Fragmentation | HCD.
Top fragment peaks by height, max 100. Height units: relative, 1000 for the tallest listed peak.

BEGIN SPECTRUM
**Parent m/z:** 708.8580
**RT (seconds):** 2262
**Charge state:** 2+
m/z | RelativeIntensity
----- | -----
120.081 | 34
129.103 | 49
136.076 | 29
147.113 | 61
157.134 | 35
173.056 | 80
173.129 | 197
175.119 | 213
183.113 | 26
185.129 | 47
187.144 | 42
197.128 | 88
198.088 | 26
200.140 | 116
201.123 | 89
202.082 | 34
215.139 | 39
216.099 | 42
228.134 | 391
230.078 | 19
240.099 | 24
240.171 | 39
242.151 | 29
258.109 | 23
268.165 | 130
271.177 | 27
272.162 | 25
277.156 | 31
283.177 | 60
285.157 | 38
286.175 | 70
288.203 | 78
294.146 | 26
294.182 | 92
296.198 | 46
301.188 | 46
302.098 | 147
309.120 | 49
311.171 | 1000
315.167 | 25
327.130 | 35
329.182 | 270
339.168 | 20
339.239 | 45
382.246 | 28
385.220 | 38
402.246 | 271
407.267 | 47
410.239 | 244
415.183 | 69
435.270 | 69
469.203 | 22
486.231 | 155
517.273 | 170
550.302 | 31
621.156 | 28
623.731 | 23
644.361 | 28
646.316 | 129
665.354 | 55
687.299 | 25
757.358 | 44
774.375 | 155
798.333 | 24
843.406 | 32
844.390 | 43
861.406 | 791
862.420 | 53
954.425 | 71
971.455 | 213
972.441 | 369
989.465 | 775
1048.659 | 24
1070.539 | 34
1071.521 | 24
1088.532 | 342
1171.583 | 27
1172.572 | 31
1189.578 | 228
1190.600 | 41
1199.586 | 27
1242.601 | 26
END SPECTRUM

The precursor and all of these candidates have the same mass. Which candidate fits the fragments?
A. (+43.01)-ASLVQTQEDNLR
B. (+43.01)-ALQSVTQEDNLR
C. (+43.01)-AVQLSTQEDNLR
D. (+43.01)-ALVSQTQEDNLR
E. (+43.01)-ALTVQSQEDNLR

It's E: (+43.01)-ALTVQSQEDNLR.

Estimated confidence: 0.99
Matched peaks: y1+ at 175.119, y2+ at 288.203, y3+ at 402.246, y4+ at 517.273, y5+ at 646.316, y6+ at 774.375, y7+ at 861.406, y8+ at 989.465, y9+ at 1088.532, y10+ at 1189.578, b2+ at 228.134, b3+ at 329.182, b11+ at 1242.601, y2-NH3+ at 271.177, y3-NH3+ at 385.220, y8-H2O+ at 971.455, y8-NH3+ at 972.441, y8-H2O++ at 486.231, b3-H2O+ at 311.171, b4-H2O+ at 410.239, a2+ at 200.140, a3+ at 301.188, int TV-CO at 173.129, int TV-H2O at 183.113, int LT-CO at 187.144, int LT-H2O at 197.128, int QS-H2O at 198.088, int TV at 201.123, int DN-CO at 202.082, int LT at 215.139, int QS at 216.099, int DN at 230.078, int QE-H2O at 240.099, int QE at 258.109, int VQS at 315.167